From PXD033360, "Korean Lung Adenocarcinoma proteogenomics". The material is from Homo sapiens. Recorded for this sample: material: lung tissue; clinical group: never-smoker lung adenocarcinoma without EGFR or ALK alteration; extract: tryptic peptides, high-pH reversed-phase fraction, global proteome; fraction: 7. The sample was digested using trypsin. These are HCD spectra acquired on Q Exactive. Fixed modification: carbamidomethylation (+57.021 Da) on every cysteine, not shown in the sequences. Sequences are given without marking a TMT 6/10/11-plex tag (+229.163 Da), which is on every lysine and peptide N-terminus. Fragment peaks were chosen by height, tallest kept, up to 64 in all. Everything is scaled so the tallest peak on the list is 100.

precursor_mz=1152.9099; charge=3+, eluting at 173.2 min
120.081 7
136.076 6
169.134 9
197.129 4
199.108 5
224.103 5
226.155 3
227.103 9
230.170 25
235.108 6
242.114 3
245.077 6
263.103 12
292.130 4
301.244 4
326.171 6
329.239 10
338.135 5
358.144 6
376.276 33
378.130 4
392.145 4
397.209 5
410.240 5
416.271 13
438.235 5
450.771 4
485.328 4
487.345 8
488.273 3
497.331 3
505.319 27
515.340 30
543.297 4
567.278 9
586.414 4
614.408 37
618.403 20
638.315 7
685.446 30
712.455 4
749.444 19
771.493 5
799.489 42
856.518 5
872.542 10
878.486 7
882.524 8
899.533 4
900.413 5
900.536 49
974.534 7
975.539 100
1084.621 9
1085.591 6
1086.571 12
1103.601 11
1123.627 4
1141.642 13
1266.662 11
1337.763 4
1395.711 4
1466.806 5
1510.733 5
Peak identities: 120.081 F immonium; 136.076 Y immonium; 169.134 int(PV-CO); 197.129 int(PV); 199.108 int(TP); 224.103 int(PSG-H2O); 227.103 int(PE); 230.170 intact tag; 235.108 int(FD-CO); 242.114 int(PSG); 245.077 int(DE); 263.103 int(FD); 292.130 int(YQ); 301.244 a1; 326.171 int(PVE); 329.239 b1; 358.144 int(PEM); 376.276 y1; 378.130 int(DFD); 392.145 int(FDE); 397.209 int(PVEA); 416.271 b2; 438.235 int(PSGPV); 487.345 a3; 488.273 y6^2; 497.331 b3-H2O; 505.319 y2; 515.340 b3; 543.297 y7-H2O^2; 567.278 int(PSGPVE); 586.414 a4; 614.408 b4; 618.403 y3; 685.446 b5; 749.444 y4; 771.493 a6; 799.489 b6; 872.542 a7; 878.486 y5; 882.524 b7-H2O; 900.536 b7; 975.539 y6; 1084.621 b9; 1085.591 y7-H2O; 1086.571 y7-NH3; 1103.601 y7; 1123.627 b10-H2O; 1141.642 b10; 1266.662 y8; 1337.763 b12; 1395.711 y9; 1466.806 b13; 1510.733 y10
Ranked matches:
#1 VSVVANTPSGPVEAFDFDEYQPEMLEK - 99%
Formula: C150[13C]8H240N32[15N]2O50S
Explained intensity: 93%
Backbone bonds with an ion: 21 of 26
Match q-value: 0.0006
Species: Homo sapiens